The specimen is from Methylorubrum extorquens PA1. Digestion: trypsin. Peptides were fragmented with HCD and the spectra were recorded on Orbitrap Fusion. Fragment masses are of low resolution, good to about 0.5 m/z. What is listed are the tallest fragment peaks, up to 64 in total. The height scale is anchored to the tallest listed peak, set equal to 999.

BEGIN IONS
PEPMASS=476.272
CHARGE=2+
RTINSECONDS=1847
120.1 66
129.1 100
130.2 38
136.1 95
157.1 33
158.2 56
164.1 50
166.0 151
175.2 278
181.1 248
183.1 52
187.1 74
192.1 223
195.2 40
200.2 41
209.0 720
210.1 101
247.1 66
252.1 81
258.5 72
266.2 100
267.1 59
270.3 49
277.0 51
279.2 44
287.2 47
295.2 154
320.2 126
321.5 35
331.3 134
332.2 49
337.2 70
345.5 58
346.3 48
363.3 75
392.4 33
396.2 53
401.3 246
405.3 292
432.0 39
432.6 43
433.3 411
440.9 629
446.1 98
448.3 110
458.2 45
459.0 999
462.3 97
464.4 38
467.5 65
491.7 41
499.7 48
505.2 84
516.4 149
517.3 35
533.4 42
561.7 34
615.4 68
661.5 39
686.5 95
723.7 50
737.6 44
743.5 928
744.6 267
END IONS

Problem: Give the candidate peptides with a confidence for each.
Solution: {"AHGAVDLLR": "high"}

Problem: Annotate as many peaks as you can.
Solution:
158.2 → y1-17
175.2 → y1
181.1 → a2
209.0 → b2
266.2 → b3
270.3 → y2-18
337.2 → b4
401.3 → y3
440.9 → y8^2+
516.4 → y4
517.3 → y4 13C
533.4 → b6-18
615.4 → y5
686.5 → y6
743.5 → y7
744.6 → y7 13C

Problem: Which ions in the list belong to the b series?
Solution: b2, b3 and b4.